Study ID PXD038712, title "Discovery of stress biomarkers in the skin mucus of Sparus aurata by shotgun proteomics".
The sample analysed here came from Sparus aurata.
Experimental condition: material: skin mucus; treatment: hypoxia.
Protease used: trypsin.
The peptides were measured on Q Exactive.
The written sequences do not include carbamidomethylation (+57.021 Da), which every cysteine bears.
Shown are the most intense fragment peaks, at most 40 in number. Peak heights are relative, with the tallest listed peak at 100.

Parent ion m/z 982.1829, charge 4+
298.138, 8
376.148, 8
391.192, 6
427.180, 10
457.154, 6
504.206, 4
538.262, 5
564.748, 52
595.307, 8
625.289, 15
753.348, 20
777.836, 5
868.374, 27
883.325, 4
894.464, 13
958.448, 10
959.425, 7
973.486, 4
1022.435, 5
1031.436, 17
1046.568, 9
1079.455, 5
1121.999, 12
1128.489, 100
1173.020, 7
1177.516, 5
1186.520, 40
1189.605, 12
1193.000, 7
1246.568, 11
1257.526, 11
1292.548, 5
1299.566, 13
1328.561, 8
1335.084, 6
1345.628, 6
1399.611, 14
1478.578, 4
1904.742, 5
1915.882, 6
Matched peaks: 391.192: y3+ | 538.262: y4+ | 625.289: y5+ | 753.348: y6+ | 868.374: y7+ | 1031.436: y8+ | 1128.489: y9+ | 564.748: y9++ | 1257.526: y10+ | 1328.561: y11+ | 777.836: y13++ | 894.464: b9+ | 1915.882: b17+ | 958.448: b17++ | 1121.999: b20++ | 1186.520: b21++ | 1299.566: b23++ | 1335.084: b24++ | 1399.611: b25++ | 1177.516: b21-H2O++ | 298.138: internal-PEA | 376.148: internal-PYD | 427.180: internal-EPEA | 457.154: internal-PDDE | 504.206: internal-PYDQ
Sequences that fit:
  ITASEALAHPYFAQYHDPDDEPEAEPYDQSFESR (prob. 0.90)
Modified residues: none | Theoretical neutral mass: 3924.7027 Da | Precursor error: -0.1 ppm | Share of listed intensity explained: 81% | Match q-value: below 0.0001 | Taxon: Sparus aurata | Order not fixed by the main ion series: I1-H9, P10-D17, P18-D20, P22-E23, E32-R34